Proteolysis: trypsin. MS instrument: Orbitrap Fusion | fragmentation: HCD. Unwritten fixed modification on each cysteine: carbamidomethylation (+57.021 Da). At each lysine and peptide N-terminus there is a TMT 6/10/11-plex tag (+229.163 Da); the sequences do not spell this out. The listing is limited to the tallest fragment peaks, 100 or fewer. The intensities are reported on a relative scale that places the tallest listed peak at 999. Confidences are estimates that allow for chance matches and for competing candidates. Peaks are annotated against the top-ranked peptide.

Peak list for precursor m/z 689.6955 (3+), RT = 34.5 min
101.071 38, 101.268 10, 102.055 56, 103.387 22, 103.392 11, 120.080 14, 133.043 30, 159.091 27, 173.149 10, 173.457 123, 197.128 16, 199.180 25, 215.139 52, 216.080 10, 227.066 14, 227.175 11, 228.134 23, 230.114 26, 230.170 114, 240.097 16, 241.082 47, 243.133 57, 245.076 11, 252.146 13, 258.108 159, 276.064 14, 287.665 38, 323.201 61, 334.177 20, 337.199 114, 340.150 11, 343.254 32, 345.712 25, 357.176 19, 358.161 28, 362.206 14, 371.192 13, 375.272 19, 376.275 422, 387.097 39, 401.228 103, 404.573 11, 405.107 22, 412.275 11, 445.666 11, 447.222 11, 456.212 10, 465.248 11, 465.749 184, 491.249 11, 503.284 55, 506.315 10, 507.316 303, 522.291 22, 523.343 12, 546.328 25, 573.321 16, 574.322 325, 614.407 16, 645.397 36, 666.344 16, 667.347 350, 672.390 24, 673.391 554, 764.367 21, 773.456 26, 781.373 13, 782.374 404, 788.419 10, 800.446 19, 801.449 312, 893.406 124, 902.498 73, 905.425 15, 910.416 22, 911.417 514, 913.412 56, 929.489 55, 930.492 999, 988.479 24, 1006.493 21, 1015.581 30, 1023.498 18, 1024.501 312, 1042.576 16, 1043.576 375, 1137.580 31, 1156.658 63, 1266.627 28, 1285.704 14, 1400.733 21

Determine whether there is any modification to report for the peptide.
No, none.

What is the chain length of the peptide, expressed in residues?
Number of residues: 13.

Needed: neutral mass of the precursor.
2066.065 Da, calculated as (m/z − 1.00728) × 3.

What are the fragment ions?
ion	m/z
y1 +K	376.275
y2 +M	507.316
y3 +C	667.347
y3++	334.177
y4 +D	782.374
y5 +E	911.417
y5++	456.212
y6 +I	1024.501
y7 +I	1137.580
y8 +E	1266.627
b1 +I	343.254
b2 +C	503.284
b3 +A	574.322
b4 +V	673.391
b5 +Q	801.449
b6 +E	930.492
b7 +I	1043.576
b8 +I	1156.658
b9 +E	1285.704
b10 +D	1400.733
y4-H2O	764.367
y5-H2O	893.406
y6-H2O	1006.493
a3	546.328
a4	645.397
a5	773.456
a6	902.498
a7	1015.581
int. II-CO	199.180
int. EI-CO	215.139
int. ED-H2O	227.066
int. II	227.175
int. VQ	228.134
int. QE-CO	230.114
int. QE-H2O	240.097
int. EI	243.133
int. ED	245.076
int. QE	258.108
int. DC	276.064
int. IED-H2O	340.150
int. VQE	357.176
int. IED	358.161
int. QEI	371.192
int. EDC-H2O	387.097
int. EDC	405.107
imm Q	101.071
imm E	102.055
imm C(cam)	133.043
tag ion	230.170

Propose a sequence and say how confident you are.
ICAVQEIIEDCMK, 99%

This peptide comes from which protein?
BAG family molecular chaperone regulator 5 (BAG5, Q9UL15), residues 156 to 168.

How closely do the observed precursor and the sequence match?
Referenced to the computed m/z of 689.6945, the error is +1.5 ppm.

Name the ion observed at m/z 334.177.
Assignment for m/z 334.177: y3++, i.e. the last 3 residues (CMK), charge 2+.

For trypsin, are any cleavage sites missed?
Count: 0.